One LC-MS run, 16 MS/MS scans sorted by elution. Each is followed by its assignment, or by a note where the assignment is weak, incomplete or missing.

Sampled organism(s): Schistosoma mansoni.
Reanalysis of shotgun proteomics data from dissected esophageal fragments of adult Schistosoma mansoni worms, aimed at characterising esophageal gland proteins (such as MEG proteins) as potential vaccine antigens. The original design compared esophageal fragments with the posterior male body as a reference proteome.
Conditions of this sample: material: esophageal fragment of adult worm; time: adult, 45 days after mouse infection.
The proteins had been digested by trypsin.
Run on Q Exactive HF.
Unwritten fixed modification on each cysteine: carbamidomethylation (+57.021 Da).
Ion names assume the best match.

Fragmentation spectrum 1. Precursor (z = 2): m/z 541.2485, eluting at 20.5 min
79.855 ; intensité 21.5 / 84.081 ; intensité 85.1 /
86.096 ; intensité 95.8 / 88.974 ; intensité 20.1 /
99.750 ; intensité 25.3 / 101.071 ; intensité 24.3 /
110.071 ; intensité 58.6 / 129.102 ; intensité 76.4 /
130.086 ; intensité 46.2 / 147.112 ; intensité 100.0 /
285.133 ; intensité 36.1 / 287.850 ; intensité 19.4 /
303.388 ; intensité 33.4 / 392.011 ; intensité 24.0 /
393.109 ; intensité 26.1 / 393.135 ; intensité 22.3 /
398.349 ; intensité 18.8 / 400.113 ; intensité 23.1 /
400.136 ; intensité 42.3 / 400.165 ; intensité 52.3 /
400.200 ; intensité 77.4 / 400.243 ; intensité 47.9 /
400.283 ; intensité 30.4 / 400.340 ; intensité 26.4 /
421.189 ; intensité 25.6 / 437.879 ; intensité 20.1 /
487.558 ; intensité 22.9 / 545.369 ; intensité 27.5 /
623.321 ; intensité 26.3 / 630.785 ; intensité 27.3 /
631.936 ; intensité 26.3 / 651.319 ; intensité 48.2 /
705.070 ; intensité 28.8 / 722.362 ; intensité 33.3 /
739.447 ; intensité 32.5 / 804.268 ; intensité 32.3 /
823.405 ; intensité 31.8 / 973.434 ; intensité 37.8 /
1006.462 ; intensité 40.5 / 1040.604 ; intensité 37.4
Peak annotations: no assignments
Best candidate: unassigned
Precursor neutral mass: 1080.482 Da

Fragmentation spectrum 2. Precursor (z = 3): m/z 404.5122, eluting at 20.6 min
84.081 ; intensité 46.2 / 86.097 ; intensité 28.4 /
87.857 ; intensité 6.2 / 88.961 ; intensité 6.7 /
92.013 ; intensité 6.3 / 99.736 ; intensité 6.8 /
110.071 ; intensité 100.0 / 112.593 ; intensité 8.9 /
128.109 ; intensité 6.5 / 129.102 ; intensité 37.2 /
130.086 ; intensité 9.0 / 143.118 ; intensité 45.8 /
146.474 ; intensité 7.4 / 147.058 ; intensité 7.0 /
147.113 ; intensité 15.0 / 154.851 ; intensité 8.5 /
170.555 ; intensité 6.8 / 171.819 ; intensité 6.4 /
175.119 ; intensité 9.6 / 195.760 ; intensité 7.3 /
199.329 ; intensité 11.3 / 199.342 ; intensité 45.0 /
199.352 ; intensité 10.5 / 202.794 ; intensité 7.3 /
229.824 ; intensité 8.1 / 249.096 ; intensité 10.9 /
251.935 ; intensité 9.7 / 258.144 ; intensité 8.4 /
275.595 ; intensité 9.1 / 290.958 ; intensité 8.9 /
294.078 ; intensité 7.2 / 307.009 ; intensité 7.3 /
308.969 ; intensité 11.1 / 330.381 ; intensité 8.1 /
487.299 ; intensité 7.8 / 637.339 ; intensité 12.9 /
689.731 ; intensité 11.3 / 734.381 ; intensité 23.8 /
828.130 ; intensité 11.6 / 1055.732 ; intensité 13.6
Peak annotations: no assignments
Best candidate: unassigned
Precursor neutral mass: 1210.515 Da

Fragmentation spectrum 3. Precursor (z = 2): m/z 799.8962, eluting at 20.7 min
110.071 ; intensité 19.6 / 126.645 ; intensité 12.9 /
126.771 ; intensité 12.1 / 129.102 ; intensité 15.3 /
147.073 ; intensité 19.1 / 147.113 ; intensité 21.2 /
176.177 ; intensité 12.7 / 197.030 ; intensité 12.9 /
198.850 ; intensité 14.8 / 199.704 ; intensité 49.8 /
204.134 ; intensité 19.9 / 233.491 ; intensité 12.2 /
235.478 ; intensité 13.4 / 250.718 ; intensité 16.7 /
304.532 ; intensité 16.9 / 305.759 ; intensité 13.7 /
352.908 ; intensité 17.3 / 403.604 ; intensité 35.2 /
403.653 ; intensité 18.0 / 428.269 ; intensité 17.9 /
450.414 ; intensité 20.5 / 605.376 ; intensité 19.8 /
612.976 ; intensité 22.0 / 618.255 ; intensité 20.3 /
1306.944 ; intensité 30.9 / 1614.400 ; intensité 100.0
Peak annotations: no assignments
Best candidate: unidentified
Precursor neutral mass: 1597.778 Da

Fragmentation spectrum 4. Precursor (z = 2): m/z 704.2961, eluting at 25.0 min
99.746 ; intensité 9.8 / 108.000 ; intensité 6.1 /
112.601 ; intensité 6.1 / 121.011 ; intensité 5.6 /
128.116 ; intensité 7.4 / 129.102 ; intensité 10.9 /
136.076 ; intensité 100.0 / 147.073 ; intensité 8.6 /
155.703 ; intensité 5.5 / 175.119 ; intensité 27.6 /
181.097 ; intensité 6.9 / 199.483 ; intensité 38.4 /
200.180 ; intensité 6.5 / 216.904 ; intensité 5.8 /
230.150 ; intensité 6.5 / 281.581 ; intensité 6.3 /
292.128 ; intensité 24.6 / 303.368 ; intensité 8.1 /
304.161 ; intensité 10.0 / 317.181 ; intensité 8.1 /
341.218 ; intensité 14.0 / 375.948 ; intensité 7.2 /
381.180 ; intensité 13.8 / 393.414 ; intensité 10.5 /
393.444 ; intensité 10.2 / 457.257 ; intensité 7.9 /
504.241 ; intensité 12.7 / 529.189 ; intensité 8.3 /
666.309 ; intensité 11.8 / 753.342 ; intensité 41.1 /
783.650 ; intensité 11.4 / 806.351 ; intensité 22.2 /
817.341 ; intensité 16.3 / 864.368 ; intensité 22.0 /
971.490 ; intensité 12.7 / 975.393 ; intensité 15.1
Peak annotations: 175.12 is y1, 304.16 is y2, 504.24 is y4, 975.39 is b8
Best candidate: HEM(+15.99)IM(+15.99)ETAEER - 0.70
Precursor neutral mass: 1406.578 Da

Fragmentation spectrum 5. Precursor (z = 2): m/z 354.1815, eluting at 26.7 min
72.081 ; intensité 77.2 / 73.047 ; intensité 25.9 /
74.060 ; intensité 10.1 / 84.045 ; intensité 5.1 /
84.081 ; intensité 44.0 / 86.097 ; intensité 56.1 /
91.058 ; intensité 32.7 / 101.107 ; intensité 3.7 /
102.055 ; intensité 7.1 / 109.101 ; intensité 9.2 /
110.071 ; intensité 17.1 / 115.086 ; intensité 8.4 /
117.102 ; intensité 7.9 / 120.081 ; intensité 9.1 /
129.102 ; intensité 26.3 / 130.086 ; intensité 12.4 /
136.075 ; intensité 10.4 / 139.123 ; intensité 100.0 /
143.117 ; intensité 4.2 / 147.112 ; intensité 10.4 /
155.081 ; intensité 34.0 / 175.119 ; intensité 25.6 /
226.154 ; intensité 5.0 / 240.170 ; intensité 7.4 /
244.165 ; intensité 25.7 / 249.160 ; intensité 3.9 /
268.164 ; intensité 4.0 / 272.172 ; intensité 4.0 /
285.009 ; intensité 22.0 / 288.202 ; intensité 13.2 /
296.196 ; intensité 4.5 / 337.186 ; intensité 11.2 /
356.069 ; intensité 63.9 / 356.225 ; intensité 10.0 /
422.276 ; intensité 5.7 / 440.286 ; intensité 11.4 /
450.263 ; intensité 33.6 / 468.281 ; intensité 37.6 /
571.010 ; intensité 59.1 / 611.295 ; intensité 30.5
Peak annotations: no assignments
Best candidate: no peptide assigned
Precursor neutral mass: 706.348 Da

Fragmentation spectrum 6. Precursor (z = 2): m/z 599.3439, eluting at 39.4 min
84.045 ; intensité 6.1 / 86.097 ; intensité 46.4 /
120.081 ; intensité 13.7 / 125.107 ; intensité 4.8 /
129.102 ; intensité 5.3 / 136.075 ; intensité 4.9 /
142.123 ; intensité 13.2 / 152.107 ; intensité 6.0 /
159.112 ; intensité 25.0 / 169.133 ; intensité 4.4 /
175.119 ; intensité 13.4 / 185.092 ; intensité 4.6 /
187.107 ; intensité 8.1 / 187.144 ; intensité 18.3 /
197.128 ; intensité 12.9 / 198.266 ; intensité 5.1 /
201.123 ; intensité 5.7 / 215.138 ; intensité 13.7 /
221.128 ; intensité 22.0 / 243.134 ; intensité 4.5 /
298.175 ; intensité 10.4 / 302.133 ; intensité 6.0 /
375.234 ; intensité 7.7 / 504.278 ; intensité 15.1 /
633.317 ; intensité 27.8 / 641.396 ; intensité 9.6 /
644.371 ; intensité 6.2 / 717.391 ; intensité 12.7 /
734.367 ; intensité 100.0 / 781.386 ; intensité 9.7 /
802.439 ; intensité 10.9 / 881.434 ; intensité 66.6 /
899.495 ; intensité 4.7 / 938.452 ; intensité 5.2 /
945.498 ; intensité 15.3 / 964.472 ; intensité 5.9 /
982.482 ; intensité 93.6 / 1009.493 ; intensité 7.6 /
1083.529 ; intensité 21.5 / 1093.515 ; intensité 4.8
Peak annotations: 641.40 is y7, 243.13 is b2, 129.10 is y1-H2O, 215.14 is a2, 84.05 is Imm-E-H2O, 86.10 is Imm-L/I
Best candidate: IENSIPAAGVVK - 0.45
Precursor neutral mass: 1196.673 Da
Apparently also in the isolation window: LTTFTEETVR [z=2] - 175.12 is y1, 375.23 is y3, 504.28 is y4, 633.32 is y5, 734.37 is y6, 881.43 is y7, 982.48 is y8, 1083.53 is y9

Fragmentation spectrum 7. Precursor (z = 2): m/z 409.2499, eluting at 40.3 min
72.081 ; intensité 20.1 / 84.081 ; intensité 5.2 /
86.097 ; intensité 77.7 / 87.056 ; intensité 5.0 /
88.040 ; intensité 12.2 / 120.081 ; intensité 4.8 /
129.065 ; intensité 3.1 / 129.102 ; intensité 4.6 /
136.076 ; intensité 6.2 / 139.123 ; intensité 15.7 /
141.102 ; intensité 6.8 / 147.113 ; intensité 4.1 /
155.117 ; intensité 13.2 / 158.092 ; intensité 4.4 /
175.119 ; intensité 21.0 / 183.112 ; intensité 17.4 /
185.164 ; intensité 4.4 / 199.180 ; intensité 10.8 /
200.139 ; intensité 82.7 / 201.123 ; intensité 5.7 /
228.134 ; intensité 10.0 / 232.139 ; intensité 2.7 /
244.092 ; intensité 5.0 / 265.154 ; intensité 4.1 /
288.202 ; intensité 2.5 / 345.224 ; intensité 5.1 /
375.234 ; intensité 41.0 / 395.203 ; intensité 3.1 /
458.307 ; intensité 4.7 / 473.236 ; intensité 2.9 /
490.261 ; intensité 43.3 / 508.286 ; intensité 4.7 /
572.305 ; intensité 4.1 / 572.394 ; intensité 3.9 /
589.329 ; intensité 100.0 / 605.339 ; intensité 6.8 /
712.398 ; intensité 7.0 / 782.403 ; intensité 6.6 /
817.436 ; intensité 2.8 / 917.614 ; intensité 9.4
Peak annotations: 175.12 is y1, 232.14 is y2, 395.20 is y3, 508.29 is y4, 605.34 is y5, 158.09 is y1-NH3, 185.16 is a2, 72.08 is Imm-V, 86.10 is Imm-L/I, 136.08 is Imm-Y
Best candidate: VIPLYGR - 0.90
Molecular formula: C39H64N10O9 | Protein: RING-type E3 ubiquitin transferase (G4VEZ0) | Residues: 91-97 | Precursor neutral mass: 816.485 Da

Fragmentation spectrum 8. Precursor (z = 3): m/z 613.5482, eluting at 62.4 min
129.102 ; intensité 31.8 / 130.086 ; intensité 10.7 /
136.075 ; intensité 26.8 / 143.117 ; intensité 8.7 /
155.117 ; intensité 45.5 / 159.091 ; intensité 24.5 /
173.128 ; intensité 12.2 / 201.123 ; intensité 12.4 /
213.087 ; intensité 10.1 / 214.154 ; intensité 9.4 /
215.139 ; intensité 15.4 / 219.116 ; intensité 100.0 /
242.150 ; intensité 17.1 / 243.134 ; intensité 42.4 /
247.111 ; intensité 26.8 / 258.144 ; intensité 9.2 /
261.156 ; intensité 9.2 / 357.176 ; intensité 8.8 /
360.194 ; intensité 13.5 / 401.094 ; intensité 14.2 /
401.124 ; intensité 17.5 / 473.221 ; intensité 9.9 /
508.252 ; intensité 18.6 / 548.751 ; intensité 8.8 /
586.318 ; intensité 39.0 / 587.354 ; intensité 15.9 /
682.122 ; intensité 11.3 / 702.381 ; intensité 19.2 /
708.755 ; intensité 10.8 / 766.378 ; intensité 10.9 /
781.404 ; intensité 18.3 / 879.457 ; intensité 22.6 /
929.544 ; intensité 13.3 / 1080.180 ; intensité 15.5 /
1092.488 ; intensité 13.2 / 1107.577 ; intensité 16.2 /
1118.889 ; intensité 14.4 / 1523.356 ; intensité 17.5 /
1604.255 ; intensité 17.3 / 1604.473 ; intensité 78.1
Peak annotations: no assignments
Best candidate: no reliable match
Precursor neutral mass: 1837.623 Da

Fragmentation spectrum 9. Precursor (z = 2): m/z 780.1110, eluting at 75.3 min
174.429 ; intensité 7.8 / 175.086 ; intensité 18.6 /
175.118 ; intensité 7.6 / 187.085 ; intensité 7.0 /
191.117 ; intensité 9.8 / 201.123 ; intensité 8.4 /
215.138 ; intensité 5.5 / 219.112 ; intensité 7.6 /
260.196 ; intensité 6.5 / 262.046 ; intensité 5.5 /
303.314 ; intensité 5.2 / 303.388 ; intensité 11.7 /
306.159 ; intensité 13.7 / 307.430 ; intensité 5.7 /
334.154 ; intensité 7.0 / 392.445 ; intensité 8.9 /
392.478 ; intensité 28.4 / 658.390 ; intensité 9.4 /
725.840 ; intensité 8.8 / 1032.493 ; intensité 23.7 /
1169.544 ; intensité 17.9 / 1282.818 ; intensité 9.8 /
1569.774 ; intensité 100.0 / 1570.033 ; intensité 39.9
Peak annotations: no assignments
Best candidate: not identified
Precursor neutral mass: 1558.207 Da

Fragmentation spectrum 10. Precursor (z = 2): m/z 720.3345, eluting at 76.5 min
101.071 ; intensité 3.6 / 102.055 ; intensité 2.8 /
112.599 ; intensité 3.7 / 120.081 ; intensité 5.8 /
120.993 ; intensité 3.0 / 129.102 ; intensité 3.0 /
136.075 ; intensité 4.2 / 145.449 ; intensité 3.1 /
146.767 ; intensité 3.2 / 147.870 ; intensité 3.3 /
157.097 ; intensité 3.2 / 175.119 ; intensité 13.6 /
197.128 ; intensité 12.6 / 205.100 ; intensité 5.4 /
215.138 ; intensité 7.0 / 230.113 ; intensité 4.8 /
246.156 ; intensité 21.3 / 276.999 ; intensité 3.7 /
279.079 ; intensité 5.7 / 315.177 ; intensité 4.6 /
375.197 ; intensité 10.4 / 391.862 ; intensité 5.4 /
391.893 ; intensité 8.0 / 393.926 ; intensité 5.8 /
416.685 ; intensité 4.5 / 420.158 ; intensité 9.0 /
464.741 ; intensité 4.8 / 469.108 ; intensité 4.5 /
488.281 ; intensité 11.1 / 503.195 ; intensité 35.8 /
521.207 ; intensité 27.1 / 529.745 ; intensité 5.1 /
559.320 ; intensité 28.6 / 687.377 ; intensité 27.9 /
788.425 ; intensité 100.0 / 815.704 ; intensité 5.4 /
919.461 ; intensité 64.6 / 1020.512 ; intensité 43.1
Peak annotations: no assignments
Best candidate: no confident match
Precursor neutral mass: 1438.654 Da

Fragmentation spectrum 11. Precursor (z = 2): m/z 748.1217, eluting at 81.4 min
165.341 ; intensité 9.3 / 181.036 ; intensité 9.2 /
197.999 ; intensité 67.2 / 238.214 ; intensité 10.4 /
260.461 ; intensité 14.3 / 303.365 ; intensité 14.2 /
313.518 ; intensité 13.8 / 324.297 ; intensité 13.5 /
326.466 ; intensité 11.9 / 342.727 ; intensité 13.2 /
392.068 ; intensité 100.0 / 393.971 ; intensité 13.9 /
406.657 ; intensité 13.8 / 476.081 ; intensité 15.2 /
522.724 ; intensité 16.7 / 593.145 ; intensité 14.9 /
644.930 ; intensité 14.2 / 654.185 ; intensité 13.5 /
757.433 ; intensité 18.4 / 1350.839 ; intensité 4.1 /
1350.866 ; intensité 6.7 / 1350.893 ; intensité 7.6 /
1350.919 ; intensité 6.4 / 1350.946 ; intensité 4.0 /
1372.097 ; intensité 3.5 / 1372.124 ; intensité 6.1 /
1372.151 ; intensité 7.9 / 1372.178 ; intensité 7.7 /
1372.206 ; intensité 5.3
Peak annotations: no assignments
Best candidate: unidentified
Precursor neutral mass: 1494.229 Da

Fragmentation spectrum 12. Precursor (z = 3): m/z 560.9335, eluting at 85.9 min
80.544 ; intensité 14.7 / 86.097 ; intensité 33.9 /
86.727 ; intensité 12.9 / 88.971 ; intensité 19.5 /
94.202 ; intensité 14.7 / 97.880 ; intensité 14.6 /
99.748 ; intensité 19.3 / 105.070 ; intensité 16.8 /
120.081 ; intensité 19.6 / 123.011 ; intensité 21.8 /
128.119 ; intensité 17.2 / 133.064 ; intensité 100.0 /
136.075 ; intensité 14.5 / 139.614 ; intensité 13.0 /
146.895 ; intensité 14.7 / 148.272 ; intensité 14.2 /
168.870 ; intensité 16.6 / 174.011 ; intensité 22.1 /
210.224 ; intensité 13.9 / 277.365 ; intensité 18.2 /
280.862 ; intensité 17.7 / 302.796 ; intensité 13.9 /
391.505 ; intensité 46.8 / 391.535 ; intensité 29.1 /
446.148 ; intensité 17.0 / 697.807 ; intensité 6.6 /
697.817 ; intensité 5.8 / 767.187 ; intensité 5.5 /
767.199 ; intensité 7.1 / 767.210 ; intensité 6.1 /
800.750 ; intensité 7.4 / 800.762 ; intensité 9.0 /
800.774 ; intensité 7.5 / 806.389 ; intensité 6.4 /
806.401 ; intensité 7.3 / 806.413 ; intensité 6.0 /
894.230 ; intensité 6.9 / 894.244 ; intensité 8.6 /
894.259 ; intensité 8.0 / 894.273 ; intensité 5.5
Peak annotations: no assignments
Best candidate: unassigned
Precursor neutral mass: 1679.779 Da

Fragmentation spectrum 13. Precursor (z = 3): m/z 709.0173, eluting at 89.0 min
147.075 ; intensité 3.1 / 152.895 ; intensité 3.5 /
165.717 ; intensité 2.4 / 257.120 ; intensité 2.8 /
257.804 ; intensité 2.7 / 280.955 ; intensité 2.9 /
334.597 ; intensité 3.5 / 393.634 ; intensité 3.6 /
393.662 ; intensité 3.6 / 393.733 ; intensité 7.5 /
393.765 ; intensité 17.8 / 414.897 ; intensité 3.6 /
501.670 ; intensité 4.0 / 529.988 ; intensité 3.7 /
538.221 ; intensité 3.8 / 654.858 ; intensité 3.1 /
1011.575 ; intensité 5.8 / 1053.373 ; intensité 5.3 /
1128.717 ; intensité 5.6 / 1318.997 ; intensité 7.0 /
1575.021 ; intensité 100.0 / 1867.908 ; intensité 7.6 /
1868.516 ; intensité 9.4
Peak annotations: no assignments
Best candidate: no confident match
Precursor neutral mass: 2124.030 Da

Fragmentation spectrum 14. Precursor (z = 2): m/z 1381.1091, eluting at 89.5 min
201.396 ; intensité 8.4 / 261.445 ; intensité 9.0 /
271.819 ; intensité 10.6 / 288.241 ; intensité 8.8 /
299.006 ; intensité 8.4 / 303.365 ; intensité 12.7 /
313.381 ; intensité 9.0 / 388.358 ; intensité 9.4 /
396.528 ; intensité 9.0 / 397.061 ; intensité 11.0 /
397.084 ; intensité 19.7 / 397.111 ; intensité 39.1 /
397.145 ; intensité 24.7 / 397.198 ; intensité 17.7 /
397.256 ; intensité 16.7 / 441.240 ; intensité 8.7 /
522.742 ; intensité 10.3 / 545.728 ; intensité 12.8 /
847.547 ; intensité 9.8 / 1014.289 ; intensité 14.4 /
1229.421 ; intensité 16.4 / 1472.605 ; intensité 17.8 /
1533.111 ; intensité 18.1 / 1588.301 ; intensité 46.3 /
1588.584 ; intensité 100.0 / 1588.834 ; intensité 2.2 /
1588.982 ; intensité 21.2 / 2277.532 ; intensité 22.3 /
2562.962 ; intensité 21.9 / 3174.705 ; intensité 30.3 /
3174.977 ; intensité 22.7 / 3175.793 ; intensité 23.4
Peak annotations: no assignments
Best candidate: no reliable match
Precursor neutral mass: 2760.204 Da

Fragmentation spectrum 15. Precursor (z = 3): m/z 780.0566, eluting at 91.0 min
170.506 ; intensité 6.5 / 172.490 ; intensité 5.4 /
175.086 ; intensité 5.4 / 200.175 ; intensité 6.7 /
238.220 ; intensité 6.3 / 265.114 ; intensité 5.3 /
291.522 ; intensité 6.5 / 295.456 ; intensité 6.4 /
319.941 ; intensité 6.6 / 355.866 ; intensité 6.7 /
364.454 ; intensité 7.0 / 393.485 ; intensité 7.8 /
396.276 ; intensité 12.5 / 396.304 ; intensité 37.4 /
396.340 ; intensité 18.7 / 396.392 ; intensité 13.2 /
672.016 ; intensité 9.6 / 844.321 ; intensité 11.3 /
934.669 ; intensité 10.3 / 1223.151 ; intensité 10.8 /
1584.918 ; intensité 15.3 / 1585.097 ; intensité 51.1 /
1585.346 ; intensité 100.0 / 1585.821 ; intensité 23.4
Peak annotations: no assignments
Best candidate: no reliable match
Precursor neutral mass: 2337.148 Da

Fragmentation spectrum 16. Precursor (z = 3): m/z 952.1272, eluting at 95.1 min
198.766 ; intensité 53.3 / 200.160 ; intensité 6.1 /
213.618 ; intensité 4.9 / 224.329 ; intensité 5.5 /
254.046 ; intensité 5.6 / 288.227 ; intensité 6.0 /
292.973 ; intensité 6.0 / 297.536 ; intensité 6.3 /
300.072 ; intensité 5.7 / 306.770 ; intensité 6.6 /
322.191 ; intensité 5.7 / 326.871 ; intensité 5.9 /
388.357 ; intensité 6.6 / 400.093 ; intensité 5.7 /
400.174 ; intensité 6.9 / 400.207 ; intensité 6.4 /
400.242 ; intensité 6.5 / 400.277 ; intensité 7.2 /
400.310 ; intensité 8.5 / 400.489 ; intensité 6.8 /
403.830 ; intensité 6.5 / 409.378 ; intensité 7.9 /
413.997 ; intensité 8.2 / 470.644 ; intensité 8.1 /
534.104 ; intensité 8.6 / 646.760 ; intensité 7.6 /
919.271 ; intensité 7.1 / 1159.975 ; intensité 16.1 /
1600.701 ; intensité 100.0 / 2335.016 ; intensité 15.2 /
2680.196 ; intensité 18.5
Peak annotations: no assignments
Best candidate: not identified
Precursor neutral mass: 2853.360 Da